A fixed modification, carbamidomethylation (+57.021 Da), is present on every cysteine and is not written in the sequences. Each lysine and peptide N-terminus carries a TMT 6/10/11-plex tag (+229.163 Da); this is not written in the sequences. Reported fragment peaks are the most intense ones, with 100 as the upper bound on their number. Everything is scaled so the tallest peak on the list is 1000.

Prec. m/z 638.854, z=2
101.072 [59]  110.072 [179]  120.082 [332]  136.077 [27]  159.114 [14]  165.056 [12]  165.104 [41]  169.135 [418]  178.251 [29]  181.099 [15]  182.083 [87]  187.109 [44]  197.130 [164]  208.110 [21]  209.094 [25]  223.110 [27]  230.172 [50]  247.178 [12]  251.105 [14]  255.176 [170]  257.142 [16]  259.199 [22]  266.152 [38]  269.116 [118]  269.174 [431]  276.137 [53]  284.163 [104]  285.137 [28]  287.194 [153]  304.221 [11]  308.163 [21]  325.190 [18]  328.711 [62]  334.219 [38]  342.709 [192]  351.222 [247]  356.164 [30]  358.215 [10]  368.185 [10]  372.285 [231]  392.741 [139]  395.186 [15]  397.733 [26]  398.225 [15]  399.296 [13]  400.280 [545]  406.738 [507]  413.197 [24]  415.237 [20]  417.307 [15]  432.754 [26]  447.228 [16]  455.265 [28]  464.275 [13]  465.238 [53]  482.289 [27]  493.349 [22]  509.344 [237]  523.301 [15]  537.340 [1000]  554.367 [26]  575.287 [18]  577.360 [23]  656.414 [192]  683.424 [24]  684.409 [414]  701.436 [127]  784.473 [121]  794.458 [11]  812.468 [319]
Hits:
1. GIHFQPVSY, probability 99%
Mods: only the fixed ones | Molecular formula: C58[13C]4H90N13[15N]O15 | Monoisotopic mass: 1275.6815 Da | Cleavage: one end was not made by the enzyme | Stretches of unproven order: none
Matched peaks:
y1 +Y: 182.083
y2 +S: 269.116
y3 +V: 368.185
y4 +P: 465.238
b1 +G: 287.194
b2 +I: 400.280
b3 +H: 537.340
b4 +F: 684.409
b4(2+): 342.709
b5 +Q: 812.468
b5(2+): 406.738
b6(2+) +P: 455.265
y2-H2O: 251.105
y4-H2O: 447.228
y5-H2O: 575.287
b5-H2O: 794.458
b5-H2O(2+): 397.733
b5-NH3(2+): 398.225
a1: 259.199
a2: 372.285
a3: 509.344
a4: 656.414
a5: 784.473
internal VS-CO: 159.114
internal PV-CO: 169.135
internal VS: 187.109
internal PV: 197.130
internal HF-CO: 257.142
internal PVS-H2O: 266.152
internal FQ: 276.137
internal PVS: 284.163
internal HF: 285.137
internal QPV: 325.190
internal HFQ: 413.197
imm Q: 101.072
imm H: 110.072
imm F: 120.082
imm Y: 136.077
intact tag: 230.172

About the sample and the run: The origin of the sample is Desulfitobacterium hafniense DCB-2. Sample conditions: strain: DCB-2; material: cells; extract: OFF-Gel peptide fraction; fraction: 09. Enzyme: trypsin. The measurements used Orbitrap Fusion Lumos as the mass spectrometer and HCD for fragmentation.